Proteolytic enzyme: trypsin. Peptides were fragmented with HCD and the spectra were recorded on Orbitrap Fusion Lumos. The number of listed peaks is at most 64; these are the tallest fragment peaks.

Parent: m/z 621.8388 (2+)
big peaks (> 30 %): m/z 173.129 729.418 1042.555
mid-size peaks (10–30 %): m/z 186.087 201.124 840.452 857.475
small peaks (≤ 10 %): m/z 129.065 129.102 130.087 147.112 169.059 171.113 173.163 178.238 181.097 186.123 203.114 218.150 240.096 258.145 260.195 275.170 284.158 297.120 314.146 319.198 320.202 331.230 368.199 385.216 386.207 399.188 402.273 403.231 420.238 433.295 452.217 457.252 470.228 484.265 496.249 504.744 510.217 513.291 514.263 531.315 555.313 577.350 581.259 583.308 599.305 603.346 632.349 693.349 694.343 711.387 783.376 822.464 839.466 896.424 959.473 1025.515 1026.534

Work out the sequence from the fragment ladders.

The 2+ precursor ion, m/z 621.8388, has neutral mass 1241.663 Da.

Here is the y series, read from the C-terminus and starting from water plus a proton (19.018):
y1 147.112: +128.094 = K
y2 260.195: +113.083 = L/I
y3 331.230: +71.035 = A
y4 402.273: +71.043 = A
y5 531.315: +129.042 = E
y7 729.418: +198.103 = tentatively P + T, order unknown
y8 857.475: +128.057 = Q
y10 1042.555: +185.080 = tentatively A + N, or G + Q, order unknown
Delta (MH+ - last y): 200.12 = tentatively L/I + S, or T + V, order unknown

Here is the b series, read from the N-terminus and starting from a proton (1.007):
b2 201.124: +200.117 = tentatively L/I + S, or T + V, order unknown
b3 258.145: +57.021 = G
b4 386.207: +128.062 = Q
b5 514.263: +128.056 = Q

From these steps alone: <gap 200.117>GQQ<gap 198.103>EAALK. Read L as L or I.

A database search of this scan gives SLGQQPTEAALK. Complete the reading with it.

SL weighs 200.116, for the gap of 200.117.
PT weighs 198.100, for the gap of 198.103.
Its calculated mass is 1241.662 Da, and the precursor gives 1241.663.

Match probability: 0.99
What each peak is:
147.112	y(1) +K
260.195	y(2) +L
331.230	y(3) +A
402.273	y(4) +A
531.315	y(5) +E
729.418	y(7) +PT
857.475	y(8) +Q
1042.555	y(10) +GQ
201.124	b(2) +SL
258.145	b(3) +G
386.207	b(4) +Q
514.263	b(5) +Q
129.102	y(1)-H2O
130.087	y(1)-NH3
839.466	y(8)-H2O
840.452	y(8)-NH3
420.238	y(8)-H2O(2+)
484.265	y(9)-H2O(2+)
1025.515	y(10)-NH3
368.199	b(4)-H2O
496.249	b(5)-H2O
694.343	b(7)-H2O
173.129	a(2)
171.113	LG internal
186.087	GQ internal
314.146	GQQ internal
399.188	PTEA internal
470.228	PTEAA internal
583.308	PTEAAL internal